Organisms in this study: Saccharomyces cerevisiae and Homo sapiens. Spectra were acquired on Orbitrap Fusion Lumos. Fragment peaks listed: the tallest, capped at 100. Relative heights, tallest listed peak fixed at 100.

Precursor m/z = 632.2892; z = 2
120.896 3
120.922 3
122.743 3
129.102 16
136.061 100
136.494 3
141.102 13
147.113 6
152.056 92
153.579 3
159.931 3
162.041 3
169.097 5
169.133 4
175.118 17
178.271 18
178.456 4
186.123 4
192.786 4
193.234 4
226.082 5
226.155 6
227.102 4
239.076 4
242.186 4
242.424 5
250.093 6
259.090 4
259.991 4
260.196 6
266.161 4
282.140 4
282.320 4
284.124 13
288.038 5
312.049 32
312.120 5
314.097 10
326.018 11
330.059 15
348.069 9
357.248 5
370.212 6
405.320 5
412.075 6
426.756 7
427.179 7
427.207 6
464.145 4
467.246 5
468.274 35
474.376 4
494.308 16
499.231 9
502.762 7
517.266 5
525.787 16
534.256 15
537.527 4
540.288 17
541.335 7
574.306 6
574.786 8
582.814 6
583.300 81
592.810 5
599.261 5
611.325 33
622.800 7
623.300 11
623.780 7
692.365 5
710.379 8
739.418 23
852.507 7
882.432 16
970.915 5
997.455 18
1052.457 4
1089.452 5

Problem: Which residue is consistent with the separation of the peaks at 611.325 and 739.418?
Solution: Gap of 128.093 observed, consistent with residue mass 128.095 for lysine (K).

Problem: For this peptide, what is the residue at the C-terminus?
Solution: Arginine [R].

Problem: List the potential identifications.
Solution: DDT[Phospho]LKAIHDR 99%

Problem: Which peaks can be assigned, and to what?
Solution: 175.12 -> y1, 427.21 -> y3, 540.29 -> y4, 611.33 -> y5, 739.42 -> y6, 370.21 -> y6^2, 852.51 -> y7, 426.76 -> y7^2, 517.27 -> y8^2, 574.79 -> y9^2, 412.08 -> b3, 1089.45 -> b9, 468.27 -> y8-H3PO4^2, 525.79 -> y9-H3PO4^2, 314.10 -> b3-H3PO4, 427.18 -> b4-H3PO4, 583.30 -> prec-H3PO4^2, 623.78 -> prec-NH3^2

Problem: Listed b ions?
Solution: b3 and b9.

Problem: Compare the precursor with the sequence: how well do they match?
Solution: Calculated m/z: 632.2901; error: -1.4 ppm.

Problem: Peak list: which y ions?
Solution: y1, y3, y4, y5, y6, y7, y8 and y9.